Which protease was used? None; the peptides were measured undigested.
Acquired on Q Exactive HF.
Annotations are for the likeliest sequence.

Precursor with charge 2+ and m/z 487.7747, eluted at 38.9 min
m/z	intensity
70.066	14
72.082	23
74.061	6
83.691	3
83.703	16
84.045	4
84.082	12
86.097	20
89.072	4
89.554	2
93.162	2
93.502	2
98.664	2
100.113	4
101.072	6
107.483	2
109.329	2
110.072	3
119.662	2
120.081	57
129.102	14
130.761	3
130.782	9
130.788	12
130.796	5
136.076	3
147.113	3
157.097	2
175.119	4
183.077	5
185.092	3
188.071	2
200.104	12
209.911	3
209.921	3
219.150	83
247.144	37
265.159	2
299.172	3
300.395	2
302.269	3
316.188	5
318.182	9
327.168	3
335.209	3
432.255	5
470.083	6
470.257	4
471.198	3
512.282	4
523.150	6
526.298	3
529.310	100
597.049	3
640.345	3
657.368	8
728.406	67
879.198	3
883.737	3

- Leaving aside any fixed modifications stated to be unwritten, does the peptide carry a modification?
  The answer is no.

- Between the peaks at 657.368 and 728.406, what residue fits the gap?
  Subtraction gives 71.038, which matches the residue mass of alanine (A) (71.037).

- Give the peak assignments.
  y_1 = 175.119 | y_4 = 432.255 | y_5 = 529.310 | y_5^2+ = 265.159 | y_6 = 657.368 | y_7 = 728.406 | b_2 = 247.144 | b_3 = 318.182 | y_5-NH3 = 512.282 | y_6-NH3 = 640.345 | a_2 = 219.150 | internal AQ = 200.104 | internal VAQ = 299.172 | immonium P = 70.066 | immonium V = 72.082 | immonium Q-NH3 = 84.045 | immonium L/I = 86.097 | immonium Q = 101.072 | immonium F = 120.081

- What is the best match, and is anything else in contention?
  1. FVAQPGLSR: 0.99

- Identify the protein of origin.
  Mitogen-activated protein kinase kinase kinase kinase 5 (MAP4K5, Q9Y4K4), residues 276 to 284.